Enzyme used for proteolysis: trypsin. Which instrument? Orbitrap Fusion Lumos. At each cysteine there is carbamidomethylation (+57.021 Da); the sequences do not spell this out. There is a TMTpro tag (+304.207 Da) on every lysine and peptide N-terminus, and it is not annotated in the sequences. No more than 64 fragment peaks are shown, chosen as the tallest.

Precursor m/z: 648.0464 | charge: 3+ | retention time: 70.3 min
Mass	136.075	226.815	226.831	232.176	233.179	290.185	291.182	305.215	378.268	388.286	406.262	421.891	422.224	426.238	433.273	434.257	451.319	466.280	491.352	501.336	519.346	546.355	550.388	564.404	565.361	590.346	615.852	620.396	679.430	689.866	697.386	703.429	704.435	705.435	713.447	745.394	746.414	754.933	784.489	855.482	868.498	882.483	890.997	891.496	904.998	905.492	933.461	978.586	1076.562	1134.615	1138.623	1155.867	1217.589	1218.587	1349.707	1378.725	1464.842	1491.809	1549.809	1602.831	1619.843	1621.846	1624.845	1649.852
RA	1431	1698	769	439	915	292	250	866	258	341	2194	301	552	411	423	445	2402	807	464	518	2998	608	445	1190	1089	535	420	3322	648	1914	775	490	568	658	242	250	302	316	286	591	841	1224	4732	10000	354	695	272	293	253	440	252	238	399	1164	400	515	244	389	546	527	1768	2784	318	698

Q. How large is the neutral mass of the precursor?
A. 1941.117 Da; that is (m/z − 1.00728) times 3.

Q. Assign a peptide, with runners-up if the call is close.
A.
#1 EFNRLQ(deam)GIDLK - probable, 95%

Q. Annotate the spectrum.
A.
ion	m/z
whole tag	305.215
a1+	406.262
b4++	426.238
b1+	434.257
y1+	451.319
y2+	564.404
y3+	679.430
b9++	689.866
b10++	746.414
y10++	754.933
y6+	978.586
b6-NH3+	1076.562
b9+	1378.725
b10+	1491.809

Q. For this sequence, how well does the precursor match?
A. Compared with the calculated m/z (648.0466), the error amounts to -0.4 ppm.

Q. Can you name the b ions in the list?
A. b1, b4, b9 and b10.

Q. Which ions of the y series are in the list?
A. y1, y2, y3, y6 and y10.